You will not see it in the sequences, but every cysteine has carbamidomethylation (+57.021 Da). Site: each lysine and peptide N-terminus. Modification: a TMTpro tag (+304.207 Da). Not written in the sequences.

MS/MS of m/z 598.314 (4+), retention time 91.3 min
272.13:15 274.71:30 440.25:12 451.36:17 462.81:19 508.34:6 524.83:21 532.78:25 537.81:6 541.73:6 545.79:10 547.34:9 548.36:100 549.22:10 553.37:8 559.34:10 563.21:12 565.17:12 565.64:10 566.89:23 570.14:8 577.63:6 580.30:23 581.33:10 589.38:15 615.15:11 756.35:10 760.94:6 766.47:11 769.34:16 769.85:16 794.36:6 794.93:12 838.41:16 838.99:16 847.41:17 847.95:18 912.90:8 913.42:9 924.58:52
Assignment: LSFNLNGDWDASSMPK
How sure: 0.90
Lower-ranked matches: none found
Modifications: only the fixed ones
Explained intensity: 44%
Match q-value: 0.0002
Protein: D-alanyl-D-alanine carboxypeptidase (KY5_7901, A0A291QMI9)
Species: Streptomyces formicae
Precursor neutral mass: 2389.227 Da
Stretches of unproven order: L1-L5, N6-D10, S12-M14
What each peak is: 451.36: y1, 548.36: y2, 274.71: y2(2+), 924.58: y6, 462.81: y6(2+), 756.35: y11(2+), 769.34: b11(2+), 847.41: b13-H2O(2+), 766.47: y4 or b4, 549.22: y2 iso1

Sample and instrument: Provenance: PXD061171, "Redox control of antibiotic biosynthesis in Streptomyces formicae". The sample was sourced from Streptomyces formicae. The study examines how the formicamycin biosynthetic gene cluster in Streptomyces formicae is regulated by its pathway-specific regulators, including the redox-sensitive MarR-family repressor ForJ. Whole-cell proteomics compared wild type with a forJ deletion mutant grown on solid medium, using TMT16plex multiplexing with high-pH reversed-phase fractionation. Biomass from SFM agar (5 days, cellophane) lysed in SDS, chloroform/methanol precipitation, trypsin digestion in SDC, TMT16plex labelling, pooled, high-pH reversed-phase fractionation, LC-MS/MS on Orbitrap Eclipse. Sample conditions: material: whole-cell biomass; medium: SFM agar; time: 5 days growth. Proteolysis: trypsin. Note that the data were acquired on Orbitrap Eclipse with CID fragmentation. Fragment masses are of low resolution, good to about 0.5 m/z.